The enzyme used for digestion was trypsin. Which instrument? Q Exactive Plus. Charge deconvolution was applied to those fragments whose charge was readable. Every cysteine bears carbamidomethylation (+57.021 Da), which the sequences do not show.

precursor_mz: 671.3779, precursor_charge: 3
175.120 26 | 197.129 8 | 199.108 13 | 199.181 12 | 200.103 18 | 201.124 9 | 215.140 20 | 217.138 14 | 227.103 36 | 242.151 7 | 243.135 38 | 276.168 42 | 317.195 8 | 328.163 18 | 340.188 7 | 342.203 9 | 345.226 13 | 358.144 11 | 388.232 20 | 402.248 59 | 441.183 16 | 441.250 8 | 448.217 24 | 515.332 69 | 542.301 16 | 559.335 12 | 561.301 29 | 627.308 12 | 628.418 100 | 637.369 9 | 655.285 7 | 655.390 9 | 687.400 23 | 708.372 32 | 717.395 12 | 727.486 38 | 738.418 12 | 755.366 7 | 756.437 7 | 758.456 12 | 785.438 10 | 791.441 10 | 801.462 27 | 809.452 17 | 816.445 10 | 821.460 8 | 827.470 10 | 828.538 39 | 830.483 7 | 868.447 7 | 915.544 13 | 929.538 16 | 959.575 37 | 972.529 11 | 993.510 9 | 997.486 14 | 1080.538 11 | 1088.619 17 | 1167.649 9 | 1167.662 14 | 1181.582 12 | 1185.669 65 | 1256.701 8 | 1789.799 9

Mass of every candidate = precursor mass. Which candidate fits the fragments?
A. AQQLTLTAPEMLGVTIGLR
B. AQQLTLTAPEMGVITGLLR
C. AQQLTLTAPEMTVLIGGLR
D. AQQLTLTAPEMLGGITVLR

Answer: C
Per candidate, the matched b and y ions number 14 for A, 13 for B, 17 for C and 13 for D.

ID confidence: secure, 99%
Peak identities:
175.120	y1
197.129	LT-18 internal
199.108	PE-28 internal
200.103	b2
201.124	TV internal
215.140	LT internal
227.103	PE internal
242.151	QL internal
328.163	b3
345.226	y3
358.144	PEM internal
402.248	y4
441.250	b4
515.332	y5
542.301	b5
628.418	y6
637.369	b6-18
727.486	y7
738.418	b7-18
756.437	b7
809.452	b8-18
827.470	b8
828.538	y8
959.575	y9
1088.619	y10
1167.649	y11-18
1185.669	y11
1256.701	y12